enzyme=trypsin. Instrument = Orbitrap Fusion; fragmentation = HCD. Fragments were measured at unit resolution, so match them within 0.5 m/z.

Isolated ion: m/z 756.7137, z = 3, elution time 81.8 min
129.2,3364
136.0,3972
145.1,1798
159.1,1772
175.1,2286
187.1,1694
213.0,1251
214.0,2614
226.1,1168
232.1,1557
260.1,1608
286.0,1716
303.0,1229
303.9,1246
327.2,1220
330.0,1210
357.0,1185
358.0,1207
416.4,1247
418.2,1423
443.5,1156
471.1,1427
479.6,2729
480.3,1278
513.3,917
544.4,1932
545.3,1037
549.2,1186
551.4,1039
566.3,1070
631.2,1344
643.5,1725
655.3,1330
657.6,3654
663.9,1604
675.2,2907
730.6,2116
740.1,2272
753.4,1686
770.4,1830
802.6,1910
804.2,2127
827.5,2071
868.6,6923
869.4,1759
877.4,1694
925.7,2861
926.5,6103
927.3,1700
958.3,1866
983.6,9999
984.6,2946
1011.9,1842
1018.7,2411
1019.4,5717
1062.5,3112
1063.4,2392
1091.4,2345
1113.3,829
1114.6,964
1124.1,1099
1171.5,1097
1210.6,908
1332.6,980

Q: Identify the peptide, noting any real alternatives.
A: SGSADDEQIREFYLLQLQR - confident

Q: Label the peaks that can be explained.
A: imm. Y at 136.0, b2 at 145.1, y1 at 175.1, b3 at 232.1, b4 or y2 at 303.0, y3 at 416.4, b5 at 418.2, y4 at 544.4, y5 at 657.6, y11^2 at 740.1, y6 at 770.4, y12^2 at 804.2, y13^2 at 868.6, y15^2 or b17^2 at 983.6, y16^2 at 1019.4, y17^2 at 1062.5, y18^2 at 1091.4

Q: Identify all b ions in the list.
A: b2, b3 and b5.

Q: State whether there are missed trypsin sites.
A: Missed cleavages: 1; C-terminal to R10.